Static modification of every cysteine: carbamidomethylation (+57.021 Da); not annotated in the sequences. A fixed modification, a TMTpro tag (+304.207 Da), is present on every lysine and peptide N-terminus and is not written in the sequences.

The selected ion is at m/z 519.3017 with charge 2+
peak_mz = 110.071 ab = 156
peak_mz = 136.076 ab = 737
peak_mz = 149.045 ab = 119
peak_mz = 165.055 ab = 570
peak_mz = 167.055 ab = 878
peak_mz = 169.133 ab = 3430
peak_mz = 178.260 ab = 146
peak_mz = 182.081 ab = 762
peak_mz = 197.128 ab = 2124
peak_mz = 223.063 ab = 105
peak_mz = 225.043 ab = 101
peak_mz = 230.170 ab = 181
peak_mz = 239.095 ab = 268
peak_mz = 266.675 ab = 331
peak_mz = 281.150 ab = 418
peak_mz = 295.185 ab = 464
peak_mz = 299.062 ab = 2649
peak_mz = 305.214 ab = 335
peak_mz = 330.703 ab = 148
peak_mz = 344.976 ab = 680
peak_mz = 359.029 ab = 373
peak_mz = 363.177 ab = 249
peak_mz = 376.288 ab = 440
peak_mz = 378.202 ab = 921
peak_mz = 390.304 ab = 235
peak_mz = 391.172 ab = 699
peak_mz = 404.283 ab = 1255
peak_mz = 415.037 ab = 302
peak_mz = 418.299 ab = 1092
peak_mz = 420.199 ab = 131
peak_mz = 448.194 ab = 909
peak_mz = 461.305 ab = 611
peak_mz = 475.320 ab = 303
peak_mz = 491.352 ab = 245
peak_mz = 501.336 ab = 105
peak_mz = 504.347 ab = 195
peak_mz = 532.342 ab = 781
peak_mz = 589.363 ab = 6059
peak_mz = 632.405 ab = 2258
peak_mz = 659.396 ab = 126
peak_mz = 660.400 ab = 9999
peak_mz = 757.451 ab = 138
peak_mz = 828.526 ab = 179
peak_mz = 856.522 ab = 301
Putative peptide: VGAGAPVY [0.99]
Calculated monoisotopic mass: 1036.5878 Da
Matched intensity: 73%
Bond coverage: 7 of 7
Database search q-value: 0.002
Measured neutral mass: 1036.589 Da
Residues whose order the peaks leave open: none
Interpreted peaks:
182.081  y1
281.150  y2
378.202  y3
404.283  b1
461.305  b2
532.342  b3
589.363  b4
660.400  b5
757.451  b6
856.522  b7
376.288  a1
504.347  a3
632.405  a5
828.526  a7
169.133  int(PV-CO)
197.128  int(PV)
136.076  immonium Y
305.214  whole tag

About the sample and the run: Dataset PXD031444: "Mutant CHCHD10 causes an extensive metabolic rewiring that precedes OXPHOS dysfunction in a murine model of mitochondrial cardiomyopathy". The sample was sourced from Mus musculus. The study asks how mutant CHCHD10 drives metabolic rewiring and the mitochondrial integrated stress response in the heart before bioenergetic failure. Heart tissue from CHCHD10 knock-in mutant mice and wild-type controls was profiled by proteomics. Recorded for this sample: material: heart. Proteins were digested with trypsin. The spectra come from Orbitrap Fusion Lumos, and fragmentation was by HCD.